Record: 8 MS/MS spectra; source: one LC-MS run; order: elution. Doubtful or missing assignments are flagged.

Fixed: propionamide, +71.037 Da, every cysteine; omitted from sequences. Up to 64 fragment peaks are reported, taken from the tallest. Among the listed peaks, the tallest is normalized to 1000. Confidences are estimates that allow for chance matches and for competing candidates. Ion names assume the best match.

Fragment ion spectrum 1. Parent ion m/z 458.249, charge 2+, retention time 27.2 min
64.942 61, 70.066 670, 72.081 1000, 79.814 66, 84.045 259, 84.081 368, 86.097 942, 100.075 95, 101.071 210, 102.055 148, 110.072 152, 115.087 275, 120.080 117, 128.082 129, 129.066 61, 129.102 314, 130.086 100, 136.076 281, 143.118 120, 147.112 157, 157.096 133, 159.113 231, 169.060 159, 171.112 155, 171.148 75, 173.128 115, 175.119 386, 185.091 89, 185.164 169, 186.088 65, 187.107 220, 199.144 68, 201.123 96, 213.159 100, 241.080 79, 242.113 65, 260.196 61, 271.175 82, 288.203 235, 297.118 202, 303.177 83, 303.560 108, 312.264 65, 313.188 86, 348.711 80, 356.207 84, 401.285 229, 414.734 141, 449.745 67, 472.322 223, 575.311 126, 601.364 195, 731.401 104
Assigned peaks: -
Leading candidate: no peptide assigned

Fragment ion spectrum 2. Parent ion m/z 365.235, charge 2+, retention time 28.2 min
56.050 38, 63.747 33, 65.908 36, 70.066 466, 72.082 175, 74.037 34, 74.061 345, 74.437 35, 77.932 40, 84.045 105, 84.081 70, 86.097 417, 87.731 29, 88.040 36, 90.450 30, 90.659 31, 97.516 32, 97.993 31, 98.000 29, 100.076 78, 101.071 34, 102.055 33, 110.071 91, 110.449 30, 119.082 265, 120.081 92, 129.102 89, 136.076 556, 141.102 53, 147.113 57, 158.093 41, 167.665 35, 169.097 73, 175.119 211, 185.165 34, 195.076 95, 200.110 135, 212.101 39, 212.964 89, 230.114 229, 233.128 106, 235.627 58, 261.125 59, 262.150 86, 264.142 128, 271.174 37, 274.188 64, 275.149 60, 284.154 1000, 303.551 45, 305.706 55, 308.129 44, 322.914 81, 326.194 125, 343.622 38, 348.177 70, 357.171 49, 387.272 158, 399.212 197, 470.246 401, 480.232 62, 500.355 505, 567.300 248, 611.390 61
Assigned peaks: -
Leading candidate: none found

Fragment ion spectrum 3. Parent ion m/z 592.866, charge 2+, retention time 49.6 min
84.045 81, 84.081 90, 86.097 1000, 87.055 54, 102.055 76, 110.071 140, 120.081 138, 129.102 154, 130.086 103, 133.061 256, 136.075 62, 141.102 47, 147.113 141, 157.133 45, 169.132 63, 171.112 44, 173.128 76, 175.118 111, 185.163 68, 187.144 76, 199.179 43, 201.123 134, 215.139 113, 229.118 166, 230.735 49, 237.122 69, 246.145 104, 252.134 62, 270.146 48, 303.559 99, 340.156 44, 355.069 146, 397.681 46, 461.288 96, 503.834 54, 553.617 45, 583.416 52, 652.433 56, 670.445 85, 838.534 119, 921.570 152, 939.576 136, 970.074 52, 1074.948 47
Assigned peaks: -
Leading candidate: no peptide assigned

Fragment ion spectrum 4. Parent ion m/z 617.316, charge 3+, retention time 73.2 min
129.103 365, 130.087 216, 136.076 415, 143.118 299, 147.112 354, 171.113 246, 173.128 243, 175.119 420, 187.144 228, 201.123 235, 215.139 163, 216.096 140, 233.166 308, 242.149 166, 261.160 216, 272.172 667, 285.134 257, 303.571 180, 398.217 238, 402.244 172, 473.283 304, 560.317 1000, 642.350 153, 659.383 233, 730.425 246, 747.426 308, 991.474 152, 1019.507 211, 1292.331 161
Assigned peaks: -
Leading candidate: unknown
Seems to contain ions of: IFSEVVEDAEAVSAVQR, charge 3, m/z 616.98; its peaks: 175.119 y1, 261.160 b2, 402.244 y3, 473.283 y4, 560.317 y5, 659.383 y6, 730.425 y7

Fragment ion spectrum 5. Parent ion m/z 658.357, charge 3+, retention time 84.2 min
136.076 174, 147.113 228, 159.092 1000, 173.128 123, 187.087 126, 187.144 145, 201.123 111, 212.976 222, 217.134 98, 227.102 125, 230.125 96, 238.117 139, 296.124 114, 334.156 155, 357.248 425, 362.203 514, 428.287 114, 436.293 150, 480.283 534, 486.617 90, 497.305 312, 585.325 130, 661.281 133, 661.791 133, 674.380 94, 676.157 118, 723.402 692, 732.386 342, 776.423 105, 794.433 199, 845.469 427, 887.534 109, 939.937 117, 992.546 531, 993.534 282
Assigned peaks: -
Leading candidate: none found

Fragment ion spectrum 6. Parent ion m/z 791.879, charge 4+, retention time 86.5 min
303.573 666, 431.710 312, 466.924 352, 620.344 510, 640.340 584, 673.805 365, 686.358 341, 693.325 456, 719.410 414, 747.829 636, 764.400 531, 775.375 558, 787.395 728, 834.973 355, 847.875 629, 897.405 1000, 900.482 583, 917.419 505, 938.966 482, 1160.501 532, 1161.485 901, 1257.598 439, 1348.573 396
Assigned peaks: -
Leading candidate: no confident match

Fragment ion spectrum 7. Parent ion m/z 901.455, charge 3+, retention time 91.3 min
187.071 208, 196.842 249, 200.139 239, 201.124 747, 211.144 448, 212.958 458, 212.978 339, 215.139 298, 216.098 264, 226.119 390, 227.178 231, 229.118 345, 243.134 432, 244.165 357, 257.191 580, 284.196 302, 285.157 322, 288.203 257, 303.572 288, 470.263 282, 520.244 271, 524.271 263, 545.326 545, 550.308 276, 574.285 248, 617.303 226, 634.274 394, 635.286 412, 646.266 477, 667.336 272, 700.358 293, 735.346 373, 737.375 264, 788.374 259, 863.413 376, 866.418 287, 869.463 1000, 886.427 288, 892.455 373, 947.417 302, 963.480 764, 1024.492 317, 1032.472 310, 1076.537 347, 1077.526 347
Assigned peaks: -
Leading candidate: no confident match

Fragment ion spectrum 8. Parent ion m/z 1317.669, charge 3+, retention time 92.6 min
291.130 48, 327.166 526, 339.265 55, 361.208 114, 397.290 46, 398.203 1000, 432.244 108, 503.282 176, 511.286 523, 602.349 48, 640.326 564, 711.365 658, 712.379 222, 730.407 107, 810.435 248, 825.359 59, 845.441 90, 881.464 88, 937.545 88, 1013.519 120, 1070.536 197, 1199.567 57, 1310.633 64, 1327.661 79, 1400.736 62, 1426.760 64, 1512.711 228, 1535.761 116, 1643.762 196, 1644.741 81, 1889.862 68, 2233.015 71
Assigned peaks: -
Leading candidate: no peptide assigned

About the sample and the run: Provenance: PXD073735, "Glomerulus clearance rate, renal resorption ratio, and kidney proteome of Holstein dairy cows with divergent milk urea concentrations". The sample was obtained from Bos taurus. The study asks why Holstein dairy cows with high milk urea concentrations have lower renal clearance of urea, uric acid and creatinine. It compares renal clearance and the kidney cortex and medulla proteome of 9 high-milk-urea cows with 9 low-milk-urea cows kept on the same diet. Conditions of this sample: strain: German Holstein; material: kidney cortex and medulla; medium: total mixed ration, 15% crude protein. Protease for the digest: trypsin. Note that the instrument was Q Exactive HF.